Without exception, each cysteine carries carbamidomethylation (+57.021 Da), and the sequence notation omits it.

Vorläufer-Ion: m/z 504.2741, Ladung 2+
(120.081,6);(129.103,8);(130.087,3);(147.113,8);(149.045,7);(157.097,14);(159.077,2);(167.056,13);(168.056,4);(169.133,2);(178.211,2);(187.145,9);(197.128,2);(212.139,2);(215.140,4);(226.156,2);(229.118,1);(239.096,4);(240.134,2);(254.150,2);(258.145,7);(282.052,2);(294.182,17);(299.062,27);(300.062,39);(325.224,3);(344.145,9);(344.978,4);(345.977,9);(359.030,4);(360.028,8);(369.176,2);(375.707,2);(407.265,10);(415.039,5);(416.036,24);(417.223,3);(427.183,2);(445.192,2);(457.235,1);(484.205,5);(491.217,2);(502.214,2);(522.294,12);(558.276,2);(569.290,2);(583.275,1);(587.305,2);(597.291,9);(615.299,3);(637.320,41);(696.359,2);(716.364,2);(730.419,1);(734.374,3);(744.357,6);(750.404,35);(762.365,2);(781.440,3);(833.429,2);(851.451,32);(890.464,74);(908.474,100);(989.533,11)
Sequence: VGTLDDLFK, probability 0.99
Mods: none; Calculated monoisotopic mass: 1006.5335 Da; Error: +0.1 ppm; Matched intensity: 65%; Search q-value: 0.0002; Order not shown by the fragments: none
Fragment annotation: 120.081 -> Imm-F; 129.103 -> a2; 130.087 -> y1-NH3; 147.113 -> y1; 157.097 -> b2; 159.077 -> int. GT; 187.145 -> int. TL-CO; 197.128 -> int. TL-H2O; 215.140 -> int. TL; 229.118 -> int. LD; 240.134 -> b3-H2O; 258.145 -> b3; 294.182 -> y2; 344.145 -> int. LDD; 375.707 -> y6++; 407.265 -> y3; 417.223 -> y7-H2O++; 445.192 -> int. TLDD; 491.217 -> int. DDLF; 522.294 -> y4; 583.275 -> b6-H2O; 637.320 -> y5; 696.359 -> b7-H2O; 750.404 -> y6; 851.451 -> y7; 890.464 -> y8-H2O; 908.474 -> y8

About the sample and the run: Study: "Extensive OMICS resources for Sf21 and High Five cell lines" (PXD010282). The study's record names Spodoptera frugiperda and Trichoplusia ni. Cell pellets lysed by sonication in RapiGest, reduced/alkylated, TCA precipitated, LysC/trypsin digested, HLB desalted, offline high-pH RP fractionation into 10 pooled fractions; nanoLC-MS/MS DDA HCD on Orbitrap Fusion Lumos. The sample: strain: High Five; material: cells; extract: tryptic peptides, high pH reversed-phase prefractionated; method: MaxQuant Andromeda peak list, HCD FTMS. The protease used was trypsin. The peak lists were processed by MaxQuant, which moves fragments of known charge to their 1+ m/z.